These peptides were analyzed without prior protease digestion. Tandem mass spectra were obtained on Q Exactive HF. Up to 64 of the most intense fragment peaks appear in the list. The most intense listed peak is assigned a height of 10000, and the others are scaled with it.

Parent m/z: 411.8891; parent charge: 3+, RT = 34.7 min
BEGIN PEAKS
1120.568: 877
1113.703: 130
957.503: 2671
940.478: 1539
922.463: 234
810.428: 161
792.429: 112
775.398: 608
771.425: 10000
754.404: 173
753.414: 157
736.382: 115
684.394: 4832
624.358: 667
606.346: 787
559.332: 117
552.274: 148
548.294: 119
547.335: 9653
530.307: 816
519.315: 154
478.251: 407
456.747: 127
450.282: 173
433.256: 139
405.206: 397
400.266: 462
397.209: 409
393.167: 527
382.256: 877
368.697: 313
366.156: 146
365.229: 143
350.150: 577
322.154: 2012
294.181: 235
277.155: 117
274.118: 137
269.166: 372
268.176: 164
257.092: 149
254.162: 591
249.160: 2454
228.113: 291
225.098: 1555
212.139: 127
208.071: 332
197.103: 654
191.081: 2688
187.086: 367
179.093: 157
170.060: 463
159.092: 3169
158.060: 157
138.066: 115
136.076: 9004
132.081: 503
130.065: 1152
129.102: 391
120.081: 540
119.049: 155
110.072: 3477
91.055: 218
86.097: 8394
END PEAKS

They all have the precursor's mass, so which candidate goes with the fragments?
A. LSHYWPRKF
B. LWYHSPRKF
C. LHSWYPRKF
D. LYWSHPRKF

D fits best. Tally of matched b and y ions: 5 for A, 6 for B, 5 for C and 9 for D.

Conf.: 0.99
Peak labels:
m/z 86.10: Imm-L/I
m/z 110.07: Imm-H
m/z 120.08: Imm-F
m/z 136.08: Imm-Y
m/z 159.09: Imm-W
m/z 197.10: SH-CO internal
m/z 225.10: SH internal
m/z 249.16: a2
m/z 254.16: PR internal
m/z 274.12: WS internal
m/z 277.16: b2
m/z 294.18: y2
m/z 322.15: YW-CO internal
m/z 350.15: YW internal
m/z 382.26: PRK internal
m/z 433.26: y3-NH3
m/z 450.28: y3
m/z 478.25: SHPR internal
m/z 519.32: HPRK internal
m/z 530.31: y4-NH3
m/z 547.34: y4
m/z 552.27: y8-NH3 2+
m/z 684.39: y5
m/z 753.41: y6-H2O
m/z 754.40: y6-NH3
m/z 771.43: y6
m/z 922.46: b7-H2O
m/z 940.48: b7
m/z 957.50: y7
m/z 1120.57: y8